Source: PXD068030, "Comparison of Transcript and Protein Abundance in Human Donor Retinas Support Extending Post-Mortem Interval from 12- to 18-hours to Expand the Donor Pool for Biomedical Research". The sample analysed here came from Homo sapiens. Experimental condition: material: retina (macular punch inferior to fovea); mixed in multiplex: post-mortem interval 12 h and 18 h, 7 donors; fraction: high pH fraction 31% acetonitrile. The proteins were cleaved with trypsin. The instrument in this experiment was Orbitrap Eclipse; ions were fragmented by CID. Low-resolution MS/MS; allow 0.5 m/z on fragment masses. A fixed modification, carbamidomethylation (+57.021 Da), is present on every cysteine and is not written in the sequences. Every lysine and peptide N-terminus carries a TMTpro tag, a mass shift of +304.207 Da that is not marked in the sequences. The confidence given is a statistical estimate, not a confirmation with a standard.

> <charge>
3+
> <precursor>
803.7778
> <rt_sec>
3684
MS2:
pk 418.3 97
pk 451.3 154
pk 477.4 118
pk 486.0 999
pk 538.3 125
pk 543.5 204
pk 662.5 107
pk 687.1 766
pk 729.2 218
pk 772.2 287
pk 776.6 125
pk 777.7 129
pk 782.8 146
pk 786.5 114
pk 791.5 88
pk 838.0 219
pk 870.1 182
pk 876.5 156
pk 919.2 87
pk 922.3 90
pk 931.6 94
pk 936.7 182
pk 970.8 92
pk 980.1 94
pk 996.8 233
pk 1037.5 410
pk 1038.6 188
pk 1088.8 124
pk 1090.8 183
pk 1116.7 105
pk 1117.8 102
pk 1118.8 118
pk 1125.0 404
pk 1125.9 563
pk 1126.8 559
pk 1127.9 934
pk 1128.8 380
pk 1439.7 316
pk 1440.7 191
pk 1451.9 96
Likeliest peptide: LMIEMDGTEN(deam)KSK, 0.99
Theoretical neutral mass: 2408.3113 Da | Precursor error: +0.1 ppm | Explained intensity: 43% | Protein match: Alpha-enolase (ENO1, P06733) | Protein's organism: Homo sapiens | Neutral mass: 2408.312 Da
Peak identities:
418.3	b1
451.3	y1
486.0	y3^2+
538.3	y2
543.5	y4^2+
662.5	b3
687.1	y7^2+
791.5	b4
936.7	b11^2+
970.8	y3
980.1	b12^2+
996.8	y12^2+
1037.5	b6
1038.6	b6 isotope
1439.7	b10
1440.7	b10 isotope